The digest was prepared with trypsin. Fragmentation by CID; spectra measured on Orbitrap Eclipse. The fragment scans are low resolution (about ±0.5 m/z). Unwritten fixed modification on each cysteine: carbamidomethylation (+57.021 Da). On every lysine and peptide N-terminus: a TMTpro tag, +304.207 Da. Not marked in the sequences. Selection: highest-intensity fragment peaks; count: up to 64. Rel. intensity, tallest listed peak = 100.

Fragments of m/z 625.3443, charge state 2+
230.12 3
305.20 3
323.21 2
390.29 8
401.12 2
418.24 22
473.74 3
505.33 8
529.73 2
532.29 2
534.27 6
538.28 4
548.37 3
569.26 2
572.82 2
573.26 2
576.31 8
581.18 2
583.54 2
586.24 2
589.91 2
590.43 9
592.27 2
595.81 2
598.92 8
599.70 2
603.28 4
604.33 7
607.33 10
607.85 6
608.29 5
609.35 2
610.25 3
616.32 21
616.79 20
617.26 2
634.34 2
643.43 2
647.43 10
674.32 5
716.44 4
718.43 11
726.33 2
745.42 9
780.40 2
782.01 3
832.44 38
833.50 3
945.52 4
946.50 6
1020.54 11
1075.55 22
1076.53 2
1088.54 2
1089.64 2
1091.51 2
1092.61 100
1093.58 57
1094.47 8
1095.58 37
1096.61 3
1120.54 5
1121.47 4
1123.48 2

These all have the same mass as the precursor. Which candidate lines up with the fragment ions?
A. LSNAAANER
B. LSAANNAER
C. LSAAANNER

Option C. Matched ions (b and y): 6 for A, 10 for B and 12 for C.

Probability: 99%
Assigned peaks: 390.29 a1, 418.24 y3 or b1, 505.33 b2, 532.29 y4, 548.37 a3, 576.31 b3, 603.28 y5, 616.32 p-H2O++, 647.43 b4, 674.32 y6, 718.43 b5, 745.42 y7, 832.44 y8 or b6, 946.50 b7, 1075.55 b8, 1076.53 b8 isotope